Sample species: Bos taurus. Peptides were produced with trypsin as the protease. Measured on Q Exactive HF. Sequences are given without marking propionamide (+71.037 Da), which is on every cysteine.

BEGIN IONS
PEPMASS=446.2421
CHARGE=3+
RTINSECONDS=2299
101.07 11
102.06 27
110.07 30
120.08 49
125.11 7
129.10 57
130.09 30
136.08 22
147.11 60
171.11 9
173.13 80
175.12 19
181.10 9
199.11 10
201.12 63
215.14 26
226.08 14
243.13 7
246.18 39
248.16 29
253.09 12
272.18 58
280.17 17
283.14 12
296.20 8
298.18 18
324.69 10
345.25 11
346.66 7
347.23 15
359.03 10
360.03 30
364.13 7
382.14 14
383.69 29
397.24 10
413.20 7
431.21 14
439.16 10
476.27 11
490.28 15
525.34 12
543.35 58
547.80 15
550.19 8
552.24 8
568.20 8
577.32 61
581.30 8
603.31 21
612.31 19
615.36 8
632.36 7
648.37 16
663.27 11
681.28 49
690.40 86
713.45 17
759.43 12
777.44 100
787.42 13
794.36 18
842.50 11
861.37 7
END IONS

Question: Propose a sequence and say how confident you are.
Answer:
1. LEDHEGLPTVVK 99%

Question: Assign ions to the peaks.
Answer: 147.11 = y1; 246.18 = y2; 345.25 = y3; 173.13 = y3²⁺; 543.35 = y5; 272.18 = y5²⁺; 713.45 = y7; 842.50 = y8; 490.28 = y9²⁺; 547.80 = y10²⁺; 612.31 = y11²⁺; 243.13 = b2; 681.28 = b6; 794.36 = b7; 129.10 = y1-H2O; 130.09 = y1-NH3; 525.34 = y5-H2O; 603.31 = y11-H2O²⁺; 663.27 = b6-H2O; 215.14 = a2; 280.17 = internal PTV-H2O; 298.18 = internal PTV; 364.13 = internal EDH-H2O; 382.14 = internal EDH; 397.24 = internal PTVV; 439.16 = internal DHEG; 102.06 = Imm-E; 110.07 = Imm-H

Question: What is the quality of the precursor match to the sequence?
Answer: The error is +0.8 ppm, given a calculated m/z of 446.2418.

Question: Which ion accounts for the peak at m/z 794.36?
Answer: Ion: b7. m/z: 794.36. Corresponds to the first 7 residues (LEDHEGL), charge 1+.

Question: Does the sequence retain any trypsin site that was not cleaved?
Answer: Zero.